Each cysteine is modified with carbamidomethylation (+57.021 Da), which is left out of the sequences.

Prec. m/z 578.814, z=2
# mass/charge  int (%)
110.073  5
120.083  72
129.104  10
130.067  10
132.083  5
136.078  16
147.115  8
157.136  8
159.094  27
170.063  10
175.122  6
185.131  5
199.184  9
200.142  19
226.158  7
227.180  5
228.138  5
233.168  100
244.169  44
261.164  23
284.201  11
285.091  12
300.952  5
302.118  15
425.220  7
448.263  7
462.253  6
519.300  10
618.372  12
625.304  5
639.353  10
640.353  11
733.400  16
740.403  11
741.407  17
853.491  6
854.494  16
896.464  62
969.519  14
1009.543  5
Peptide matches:
1) FIYDVAGFPK | 0.99
Theoretical neutral mass: 1155.5964 Da
Backbone bonds with an ion: 8 of 9
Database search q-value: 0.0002
Annotated peaks: 233.168 (a2+), 120.083 (imm(F)), 896.464 (y8+), 244.169 (y2+), 261.164 (b2+), 733.400 (y7+), 136.078 (imm(Y)), 618.372 (y6+), 129.104 (y1-H2O+), 519.300 (y5+), 147.115 (y1+), 226.158 (y2-H2O+), 448.263 (y4+), 1009.543 (y9+), 228.138 (internal-VAG)
Further peaks fit a co-eluting peptide: WDLTTIYSR (2+), giving 175.122 (y1+), 302.118 (b2+), 425.220 (y3+), 639.353 (y5+), 740.403 (y6+), 853.491 (y7+)

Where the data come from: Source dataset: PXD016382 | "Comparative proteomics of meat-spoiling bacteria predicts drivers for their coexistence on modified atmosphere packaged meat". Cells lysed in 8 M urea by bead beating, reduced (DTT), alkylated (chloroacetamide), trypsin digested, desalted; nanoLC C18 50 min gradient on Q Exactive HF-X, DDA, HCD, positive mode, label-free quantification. Sample conditions: material: bacterial cells; medium: meat simulation medium; time: exponential growth phase. Enzyme: trypsin. Precursors were fragmented using HCD; instrument: Q Exactive HF-X.